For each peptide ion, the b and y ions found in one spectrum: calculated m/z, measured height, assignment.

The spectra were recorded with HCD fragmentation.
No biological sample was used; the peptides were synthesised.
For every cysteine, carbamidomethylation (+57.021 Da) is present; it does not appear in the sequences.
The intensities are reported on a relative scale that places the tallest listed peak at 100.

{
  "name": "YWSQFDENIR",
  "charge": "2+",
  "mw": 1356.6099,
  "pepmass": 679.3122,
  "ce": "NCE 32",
  "mz": [175.119, 288.203, 350.150, 402.246, 437.182, 531.289, 646.315, 793.384, 921.442, 1008.474, 1194.554],
  "intensity": [8, 3, 22, 7, 2, 19, 16, 28, 15, 100, 5],
  "annotation": ["y1", "y2", "b2", "y3", "b3", "y4", "y5", "y6", "y7", "y8", "y9"]
}

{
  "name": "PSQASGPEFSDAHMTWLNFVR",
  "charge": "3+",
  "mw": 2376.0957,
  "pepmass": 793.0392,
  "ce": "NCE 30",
  "mz": [175.119, 185.092, 274.187, 313.151, 384.188, 421.256, 471.220, 528.241, 535.299, 602.308, 637.827, 648.383, 656.284, 695.340, 738.856, 754.337, 812.390, 834.462, 876.912, 901.405, 925.438, 935.510, 953.949, 988.437, 997.465, 1032.983, 1066.550, 1097.013, 1103.464, 1140.529, 1174.501, 1203.609, 1274.646, 1389.673, 1476.705, 1623.774],
  "intensity": [25, 33, 8, 53, 38, 11, 12, 7, 30, 21, 20, 27, 18, 2, 19, 7, 33, 39, 5, 2, 58, 88, 76, 13, 100, 82, 80, 10, 8, 31, 5, 35, 19, 12, 19, 7],
  "annotation": ["y1", "b2", "y2", "b3", "b4", "y3", "b5", "b6", "y4", "y9 2+", "y10 2+", "y5", "b13 2+", "y11 2+", "y12 2+", "b8", "y13 2+", "y6", "y14 2+", "b9", "y15 2+", "y7", "y16 2+", "b10", "y17 2+", "y18 2+", "y8", "y19 2+", "b11", "y20 2+", "b12", "y9", "y10", "y11", "y12", "y13"]
}

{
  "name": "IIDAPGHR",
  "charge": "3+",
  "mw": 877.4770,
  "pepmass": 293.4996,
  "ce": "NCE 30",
  "mz": [156.593, 175.119, 185.103, 227.175, 233.630, 269.148, 312.178, 342.202, 369.199, 466.252, 537.289, 652.316],
  "intensity": [5, 52, 1, 2, 94, 5, 19, 3, 73, 100, 48, 40],
  "annotation": ["y2 2+", "y1", "y3 2+", "b2", "y4 2+", "y5 2+", "y2", "b3", "y3", "y4", "y5", "y6"]
}

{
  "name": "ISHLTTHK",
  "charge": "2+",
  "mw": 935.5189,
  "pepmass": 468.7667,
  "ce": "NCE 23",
  "mz": [147.113, 201.123, 338.182, 368.709, 385.219, 395.714, 412.225, 451.266, 486.267, 552.314, 599.351, 653.362, 736.410, 790.421, 823.442],
  "intensity": [12, 7, 15, 100, 1, 4, 60, 10, 19, 3, 23, 1, 12, 11, 8],
  "annotation": ["y1", "b2", "b3", "y6 2+", "y3", "b7 2+", "y7 2+", "b4", "y4", "b5", "y5", "b6", "y6", "b7", "y7"]
}